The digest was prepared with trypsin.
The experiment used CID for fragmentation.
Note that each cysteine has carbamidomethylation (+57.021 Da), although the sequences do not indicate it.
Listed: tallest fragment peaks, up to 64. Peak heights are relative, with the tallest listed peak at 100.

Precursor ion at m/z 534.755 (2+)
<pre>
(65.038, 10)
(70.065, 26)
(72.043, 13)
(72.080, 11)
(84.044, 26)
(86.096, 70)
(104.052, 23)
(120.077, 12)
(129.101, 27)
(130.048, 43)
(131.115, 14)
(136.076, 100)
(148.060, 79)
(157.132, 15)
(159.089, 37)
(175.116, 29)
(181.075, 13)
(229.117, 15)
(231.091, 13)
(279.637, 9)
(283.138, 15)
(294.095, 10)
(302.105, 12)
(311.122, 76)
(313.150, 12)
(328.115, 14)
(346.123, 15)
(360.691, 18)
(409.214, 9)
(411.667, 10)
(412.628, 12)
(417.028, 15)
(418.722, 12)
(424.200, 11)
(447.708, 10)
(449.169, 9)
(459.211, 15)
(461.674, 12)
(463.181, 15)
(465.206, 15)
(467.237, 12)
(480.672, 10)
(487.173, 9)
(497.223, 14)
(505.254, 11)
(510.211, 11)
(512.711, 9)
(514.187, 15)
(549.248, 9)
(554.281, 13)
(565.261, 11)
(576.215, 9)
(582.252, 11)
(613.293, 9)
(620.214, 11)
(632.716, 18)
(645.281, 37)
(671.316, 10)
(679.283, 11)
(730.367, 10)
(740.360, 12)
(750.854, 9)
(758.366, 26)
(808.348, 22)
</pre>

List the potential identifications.
#1 IDETWLYE 90%

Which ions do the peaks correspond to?
y1 +E 148.060
y2 +Y 311.122
y3 +L 424.200
b2 +ID 229.117
b4 +ET 459.211
b5 +W 645.281
b6 +L 758.366
y1-H2O 130.048
b6-H2O 740.360
a6 730.367
internal DET 346.123
E-H2O immonium 84.044
L/I immonium 86.096
Y immonium 136.076
W immonium 159.089